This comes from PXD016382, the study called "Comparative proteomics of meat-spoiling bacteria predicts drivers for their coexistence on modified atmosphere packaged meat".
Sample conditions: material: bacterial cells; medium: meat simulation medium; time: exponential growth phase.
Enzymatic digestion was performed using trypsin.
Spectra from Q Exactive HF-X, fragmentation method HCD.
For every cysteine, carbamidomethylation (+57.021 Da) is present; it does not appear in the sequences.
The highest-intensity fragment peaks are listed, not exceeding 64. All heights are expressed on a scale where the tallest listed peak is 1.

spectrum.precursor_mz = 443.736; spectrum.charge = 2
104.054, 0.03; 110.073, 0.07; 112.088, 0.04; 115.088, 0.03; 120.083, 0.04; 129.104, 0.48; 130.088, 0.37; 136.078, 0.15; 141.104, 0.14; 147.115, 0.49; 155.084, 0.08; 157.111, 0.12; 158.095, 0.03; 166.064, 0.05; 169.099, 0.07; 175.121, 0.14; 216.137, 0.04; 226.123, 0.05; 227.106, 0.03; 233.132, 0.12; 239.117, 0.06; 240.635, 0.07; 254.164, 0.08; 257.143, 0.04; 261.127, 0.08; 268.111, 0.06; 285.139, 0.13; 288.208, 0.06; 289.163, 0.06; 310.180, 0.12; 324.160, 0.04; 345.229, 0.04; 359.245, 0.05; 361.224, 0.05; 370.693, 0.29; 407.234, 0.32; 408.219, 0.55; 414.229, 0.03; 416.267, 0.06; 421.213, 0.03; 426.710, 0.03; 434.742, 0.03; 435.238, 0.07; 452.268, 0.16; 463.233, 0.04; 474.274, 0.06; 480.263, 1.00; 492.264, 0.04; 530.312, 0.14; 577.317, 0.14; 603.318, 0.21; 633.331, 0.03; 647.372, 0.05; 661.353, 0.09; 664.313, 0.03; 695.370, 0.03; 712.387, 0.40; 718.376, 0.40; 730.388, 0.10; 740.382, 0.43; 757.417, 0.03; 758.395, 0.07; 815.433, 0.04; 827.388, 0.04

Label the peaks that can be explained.
408.219  y8++
718.376  y7
530.312  y5
141.104  a2
175.121  y1
157.111  y1-H2O
661.353  y6
169.099  b2
416.267  y4
226.123  b3
257.143  y5-NH3++
815.433  y8
345.229  y3
112.088  immonium R-NH3
158.095  y1-NH3
104.054  immonium M

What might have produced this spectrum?
1) APGMNAAVR (99%)

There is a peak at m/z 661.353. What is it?
m/z 661.353 corresponds to y6, i.e. the last 6 residues (MNAAVR), charge 1+.

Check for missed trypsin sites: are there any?
Zero missed sites.

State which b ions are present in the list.
b2 and b3.

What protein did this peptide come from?
ATP-dependent 6-phosphofructokinase (pfkA, A0A2R8A0G9, Carnobacterium divergens), residues 13 to 21 (not unique: other genes encoding it, 2).